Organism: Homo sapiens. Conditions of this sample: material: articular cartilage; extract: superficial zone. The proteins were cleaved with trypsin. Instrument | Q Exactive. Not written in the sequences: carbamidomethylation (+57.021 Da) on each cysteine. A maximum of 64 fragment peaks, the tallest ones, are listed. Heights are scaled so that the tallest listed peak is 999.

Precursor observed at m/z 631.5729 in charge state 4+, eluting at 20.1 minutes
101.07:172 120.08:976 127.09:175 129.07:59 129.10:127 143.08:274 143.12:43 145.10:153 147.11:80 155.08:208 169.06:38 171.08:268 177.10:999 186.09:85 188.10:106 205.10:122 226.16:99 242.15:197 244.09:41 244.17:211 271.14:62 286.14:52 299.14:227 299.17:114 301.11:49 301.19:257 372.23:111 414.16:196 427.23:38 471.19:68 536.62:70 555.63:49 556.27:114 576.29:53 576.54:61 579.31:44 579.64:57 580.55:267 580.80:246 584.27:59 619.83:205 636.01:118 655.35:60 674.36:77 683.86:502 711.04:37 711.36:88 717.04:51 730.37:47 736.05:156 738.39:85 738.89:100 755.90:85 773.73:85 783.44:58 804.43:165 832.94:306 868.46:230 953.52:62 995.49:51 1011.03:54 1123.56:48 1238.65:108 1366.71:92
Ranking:
1. GFP[Oxidation]GQDGLAGP[Oxidation]KGAP[Oxidation]GERGPSGLAGPK, 70%
Neutral mass: 2522.262 Da
Peak assignments: 177.10: a2, 120.08: Imm-F, 683.86: y15^2, 832.94: y18^2, 143.08: int P[Oxidation]G-28, 171.08: int P[Oxidation]G, 580.55: y25^4, 301.19: y3, 580.80: y25^4 13C, 868.46: y19^2, 299.14: int P[Oxidation]GQ, 244.17: y2, 155.08: int GP, 619.83: y13^2, 242.15: int P[Oxidation]K, 414.16: int P[Oxidation]GQD, 127.09: int GP-28, 101.07: Imm-Q, 804.43: y17^2, 736.05: y24^3, 129.10: y1-18, 205.10: b2, 636.01: y21^3, 299.17: int GP[Oxidation]K, 372.23: y4, 1238.65: y13, 226.16: y2-18, 1366.71: y15, 186.09: int GQ, 773.73: y25^3, 147.11: y1, 674.36: y22^3, 536.62: y17^3, 471.19: int P[Oxidation]GQDG, 953.52: y21^2, 655.35: y14^2, 584.27: int P[Oxidation]GQDGL, 129.07: int AG, 783.44: y9, 579.64: y19^3 13C, 1011.03: y22^2, 286.14: int DGL, 717.04: y23^3, 555.63: y18^3, 301.11: int GQD, 579.31: y19^3, 244.09: int QD